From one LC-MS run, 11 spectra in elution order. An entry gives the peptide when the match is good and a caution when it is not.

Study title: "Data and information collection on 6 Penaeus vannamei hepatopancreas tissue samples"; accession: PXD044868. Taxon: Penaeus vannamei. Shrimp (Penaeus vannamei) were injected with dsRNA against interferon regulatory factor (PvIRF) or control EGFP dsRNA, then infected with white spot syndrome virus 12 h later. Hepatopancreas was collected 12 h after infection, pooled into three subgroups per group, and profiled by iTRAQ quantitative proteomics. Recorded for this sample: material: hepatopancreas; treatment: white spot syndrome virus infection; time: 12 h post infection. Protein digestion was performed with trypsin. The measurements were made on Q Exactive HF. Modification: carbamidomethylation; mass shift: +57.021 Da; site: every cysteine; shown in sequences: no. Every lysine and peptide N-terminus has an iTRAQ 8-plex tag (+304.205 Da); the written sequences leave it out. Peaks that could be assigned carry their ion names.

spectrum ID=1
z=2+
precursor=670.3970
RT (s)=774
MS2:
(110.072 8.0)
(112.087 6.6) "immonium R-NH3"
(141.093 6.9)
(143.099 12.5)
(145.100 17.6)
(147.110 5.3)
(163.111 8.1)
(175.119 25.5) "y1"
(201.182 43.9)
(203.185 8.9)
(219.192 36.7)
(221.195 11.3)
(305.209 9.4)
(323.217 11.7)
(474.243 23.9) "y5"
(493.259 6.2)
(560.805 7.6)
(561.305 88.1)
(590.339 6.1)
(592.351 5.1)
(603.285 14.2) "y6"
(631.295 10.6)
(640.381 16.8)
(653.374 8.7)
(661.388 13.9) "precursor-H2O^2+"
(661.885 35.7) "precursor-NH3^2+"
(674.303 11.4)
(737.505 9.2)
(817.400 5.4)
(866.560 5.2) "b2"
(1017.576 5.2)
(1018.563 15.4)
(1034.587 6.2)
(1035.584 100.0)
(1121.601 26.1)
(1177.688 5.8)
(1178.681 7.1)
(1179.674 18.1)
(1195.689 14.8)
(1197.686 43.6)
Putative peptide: KEGAGNR (prob. 50%)
Measured neutral mass: 1338.779 Da

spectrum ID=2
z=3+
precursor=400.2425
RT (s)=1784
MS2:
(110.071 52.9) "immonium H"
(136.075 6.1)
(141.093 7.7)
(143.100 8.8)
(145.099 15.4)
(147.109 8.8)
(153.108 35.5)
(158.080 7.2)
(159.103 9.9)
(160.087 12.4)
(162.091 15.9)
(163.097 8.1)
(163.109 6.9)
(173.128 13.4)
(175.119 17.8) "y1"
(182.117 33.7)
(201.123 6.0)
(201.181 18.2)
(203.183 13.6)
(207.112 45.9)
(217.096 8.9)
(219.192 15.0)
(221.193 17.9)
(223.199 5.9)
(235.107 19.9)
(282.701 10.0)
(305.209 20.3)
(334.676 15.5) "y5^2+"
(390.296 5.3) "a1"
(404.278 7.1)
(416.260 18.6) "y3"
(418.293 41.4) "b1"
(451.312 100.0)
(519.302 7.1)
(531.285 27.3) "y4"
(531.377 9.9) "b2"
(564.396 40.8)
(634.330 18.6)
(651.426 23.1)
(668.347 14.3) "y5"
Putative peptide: LLHDQLR (prob. 75%)
Measured neutral mass: 1197.706 Da

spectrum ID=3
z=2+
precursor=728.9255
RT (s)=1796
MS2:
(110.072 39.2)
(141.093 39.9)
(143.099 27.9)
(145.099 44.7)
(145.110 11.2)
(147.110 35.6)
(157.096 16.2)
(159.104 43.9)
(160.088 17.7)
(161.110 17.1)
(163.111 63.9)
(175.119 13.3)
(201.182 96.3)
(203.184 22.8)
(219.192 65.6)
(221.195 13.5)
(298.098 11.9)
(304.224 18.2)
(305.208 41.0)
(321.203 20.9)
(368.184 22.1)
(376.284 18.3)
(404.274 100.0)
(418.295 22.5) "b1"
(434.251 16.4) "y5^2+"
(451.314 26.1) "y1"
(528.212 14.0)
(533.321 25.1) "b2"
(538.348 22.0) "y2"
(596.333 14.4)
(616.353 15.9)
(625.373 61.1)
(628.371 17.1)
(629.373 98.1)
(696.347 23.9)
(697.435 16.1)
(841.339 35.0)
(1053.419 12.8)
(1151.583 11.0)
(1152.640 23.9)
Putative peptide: IDGTIDSK (prob. 65%)
Measured neutral mass: 1455.836 Da

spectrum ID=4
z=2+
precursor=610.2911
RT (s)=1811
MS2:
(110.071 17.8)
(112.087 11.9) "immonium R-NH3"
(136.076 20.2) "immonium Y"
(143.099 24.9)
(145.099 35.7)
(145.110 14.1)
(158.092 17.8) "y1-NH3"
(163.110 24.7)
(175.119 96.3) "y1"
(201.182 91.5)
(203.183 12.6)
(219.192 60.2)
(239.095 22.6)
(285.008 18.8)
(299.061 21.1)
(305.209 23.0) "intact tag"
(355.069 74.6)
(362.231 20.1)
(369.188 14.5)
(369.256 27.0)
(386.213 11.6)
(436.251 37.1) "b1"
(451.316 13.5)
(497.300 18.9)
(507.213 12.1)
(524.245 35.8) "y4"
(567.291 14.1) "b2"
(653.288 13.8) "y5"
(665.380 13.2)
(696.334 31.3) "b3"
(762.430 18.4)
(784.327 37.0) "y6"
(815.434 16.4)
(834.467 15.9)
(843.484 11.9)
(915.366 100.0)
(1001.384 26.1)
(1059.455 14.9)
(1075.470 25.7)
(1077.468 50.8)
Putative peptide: MMEYGER (prob. 45%)
Measured neutral mass: 1218.568 Da

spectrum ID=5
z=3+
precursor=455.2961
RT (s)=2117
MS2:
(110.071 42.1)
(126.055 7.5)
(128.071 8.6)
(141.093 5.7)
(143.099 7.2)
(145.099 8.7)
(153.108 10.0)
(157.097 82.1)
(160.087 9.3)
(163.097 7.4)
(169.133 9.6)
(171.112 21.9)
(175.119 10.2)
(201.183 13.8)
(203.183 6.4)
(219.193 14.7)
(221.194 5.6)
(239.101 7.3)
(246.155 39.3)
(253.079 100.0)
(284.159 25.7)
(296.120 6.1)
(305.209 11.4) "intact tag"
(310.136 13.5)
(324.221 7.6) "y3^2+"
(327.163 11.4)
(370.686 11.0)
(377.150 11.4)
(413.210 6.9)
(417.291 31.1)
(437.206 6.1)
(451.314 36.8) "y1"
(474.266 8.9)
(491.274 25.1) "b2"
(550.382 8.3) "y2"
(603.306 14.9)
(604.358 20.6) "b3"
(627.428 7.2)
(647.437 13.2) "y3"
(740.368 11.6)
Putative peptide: GEILPVK (prob. 60%)
Measured neutral mass: 1362.866 Da

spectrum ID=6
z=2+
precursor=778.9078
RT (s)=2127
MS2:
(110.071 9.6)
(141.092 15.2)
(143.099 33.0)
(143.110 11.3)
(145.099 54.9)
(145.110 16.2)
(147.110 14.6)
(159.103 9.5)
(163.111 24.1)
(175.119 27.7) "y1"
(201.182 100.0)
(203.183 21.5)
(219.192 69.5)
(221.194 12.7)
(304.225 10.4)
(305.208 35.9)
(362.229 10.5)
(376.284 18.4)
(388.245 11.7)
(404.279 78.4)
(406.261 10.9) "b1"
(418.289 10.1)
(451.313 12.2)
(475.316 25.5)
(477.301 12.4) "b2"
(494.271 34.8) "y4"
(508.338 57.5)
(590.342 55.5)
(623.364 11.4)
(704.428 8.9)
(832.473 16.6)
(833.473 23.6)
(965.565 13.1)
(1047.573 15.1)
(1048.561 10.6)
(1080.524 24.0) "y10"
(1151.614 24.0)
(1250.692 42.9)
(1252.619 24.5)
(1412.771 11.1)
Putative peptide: TAPTAAMDFTAR (prob. 65%)
Measured neutral mass: 1555.801 Da

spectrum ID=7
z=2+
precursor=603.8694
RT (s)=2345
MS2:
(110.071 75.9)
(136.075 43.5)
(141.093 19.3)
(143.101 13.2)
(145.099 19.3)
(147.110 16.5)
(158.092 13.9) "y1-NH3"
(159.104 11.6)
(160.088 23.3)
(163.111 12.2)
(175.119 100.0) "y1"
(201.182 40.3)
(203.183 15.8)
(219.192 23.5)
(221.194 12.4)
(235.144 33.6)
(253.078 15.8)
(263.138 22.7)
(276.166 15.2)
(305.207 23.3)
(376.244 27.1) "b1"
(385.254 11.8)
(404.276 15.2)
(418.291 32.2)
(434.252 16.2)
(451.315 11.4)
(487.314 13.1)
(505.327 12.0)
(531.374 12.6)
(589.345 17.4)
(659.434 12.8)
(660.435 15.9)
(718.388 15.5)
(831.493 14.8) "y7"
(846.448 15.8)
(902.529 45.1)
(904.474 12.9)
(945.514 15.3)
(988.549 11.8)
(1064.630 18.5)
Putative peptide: ATLITLDR (prob. 30%)
Measured neutral mass: 1205.724 Da

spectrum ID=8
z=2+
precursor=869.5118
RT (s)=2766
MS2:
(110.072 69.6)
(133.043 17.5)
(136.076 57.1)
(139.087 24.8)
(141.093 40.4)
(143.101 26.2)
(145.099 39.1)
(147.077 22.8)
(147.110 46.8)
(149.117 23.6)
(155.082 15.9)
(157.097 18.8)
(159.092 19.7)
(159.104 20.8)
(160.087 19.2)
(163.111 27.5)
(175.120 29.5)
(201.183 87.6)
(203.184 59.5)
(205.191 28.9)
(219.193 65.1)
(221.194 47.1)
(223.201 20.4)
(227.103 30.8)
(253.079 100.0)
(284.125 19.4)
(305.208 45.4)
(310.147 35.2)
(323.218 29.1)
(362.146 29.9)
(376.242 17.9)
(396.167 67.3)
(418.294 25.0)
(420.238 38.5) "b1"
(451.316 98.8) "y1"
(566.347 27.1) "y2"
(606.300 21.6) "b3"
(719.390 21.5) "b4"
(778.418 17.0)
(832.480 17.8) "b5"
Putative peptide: DGELLAGVIDK (prob. 75%)
Measured neutral mass: 1737.009 Da

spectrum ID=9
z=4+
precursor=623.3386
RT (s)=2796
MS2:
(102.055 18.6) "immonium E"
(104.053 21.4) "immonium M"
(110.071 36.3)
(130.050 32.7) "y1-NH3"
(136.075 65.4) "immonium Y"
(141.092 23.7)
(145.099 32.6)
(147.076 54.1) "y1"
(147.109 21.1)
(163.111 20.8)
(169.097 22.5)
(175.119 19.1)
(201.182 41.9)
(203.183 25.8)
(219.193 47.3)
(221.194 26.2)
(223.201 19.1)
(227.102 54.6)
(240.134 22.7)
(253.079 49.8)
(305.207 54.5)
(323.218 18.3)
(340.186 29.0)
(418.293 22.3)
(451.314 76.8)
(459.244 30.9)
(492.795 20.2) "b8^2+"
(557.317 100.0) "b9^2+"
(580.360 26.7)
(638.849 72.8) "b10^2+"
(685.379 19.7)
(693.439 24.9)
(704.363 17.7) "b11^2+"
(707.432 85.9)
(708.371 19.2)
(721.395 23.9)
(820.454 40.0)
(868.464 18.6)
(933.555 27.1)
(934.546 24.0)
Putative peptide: RAGPAGLGEYMFDKELQ (prob. 75%)
Measured neutral mass: 2489.325 Da

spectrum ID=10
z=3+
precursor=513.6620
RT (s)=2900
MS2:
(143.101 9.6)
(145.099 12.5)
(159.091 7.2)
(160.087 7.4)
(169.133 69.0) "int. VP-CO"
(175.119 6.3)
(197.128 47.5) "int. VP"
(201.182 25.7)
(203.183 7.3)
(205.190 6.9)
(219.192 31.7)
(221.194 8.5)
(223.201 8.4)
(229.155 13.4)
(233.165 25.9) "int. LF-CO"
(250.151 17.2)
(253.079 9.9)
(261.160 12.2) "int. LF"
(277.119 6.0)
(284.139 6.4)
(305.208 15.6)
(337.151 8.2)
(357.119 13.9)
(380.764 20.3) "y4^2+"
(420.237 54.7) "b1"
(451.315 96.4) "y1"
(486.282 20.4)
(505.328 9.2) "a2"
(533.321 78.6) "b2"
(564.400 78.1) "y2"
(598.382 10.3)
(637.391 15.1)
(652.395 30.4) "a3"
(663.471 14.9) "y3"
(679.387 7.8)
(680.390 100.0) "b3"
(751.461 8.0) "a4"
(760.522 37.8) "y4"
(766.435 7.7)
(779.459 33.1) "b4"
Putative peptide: DLFVPVIK (prob. 99%)
PTMs: only the fixed ones
Intensity explained: 72%
Measured neutral mass: 1537.964 Da

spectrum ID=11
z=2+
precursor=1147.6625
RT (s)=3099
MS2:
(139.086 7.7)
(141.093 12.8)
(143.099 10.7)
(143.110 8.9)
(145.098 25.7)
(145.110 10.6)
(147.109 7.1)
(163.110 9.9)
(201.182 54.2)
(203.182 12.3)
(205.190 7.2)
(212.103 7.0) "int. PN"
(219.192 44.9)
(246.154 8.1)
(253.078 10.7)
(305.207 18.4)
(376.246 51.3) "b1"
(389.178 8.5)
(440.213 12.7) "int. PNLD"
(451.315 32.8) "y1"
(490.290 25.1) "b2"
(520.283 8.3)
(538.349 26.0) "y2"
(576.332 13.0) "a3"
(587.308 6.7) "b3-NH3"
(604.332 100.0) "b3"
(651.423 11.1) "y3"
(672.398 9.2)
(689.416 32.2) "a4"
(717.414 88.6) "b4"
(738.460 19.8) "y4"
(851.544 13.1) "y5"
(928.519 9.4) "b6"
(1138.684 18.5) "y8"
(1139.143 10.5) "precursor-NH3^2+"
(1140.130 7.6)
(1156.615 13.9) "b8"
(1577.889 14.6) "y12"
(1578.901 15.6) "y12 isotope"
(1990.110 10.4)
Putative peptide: ANNLPNLDSSILSLSK (prob. 99%)
PTMs: only the fixed ones
Intensity explained: 64%
From protein: phospholipase D (C7M84_008512, A0A3R7PIK3)
Species: Penaeus vannamei
Measured neutral mass: 2293.310 Da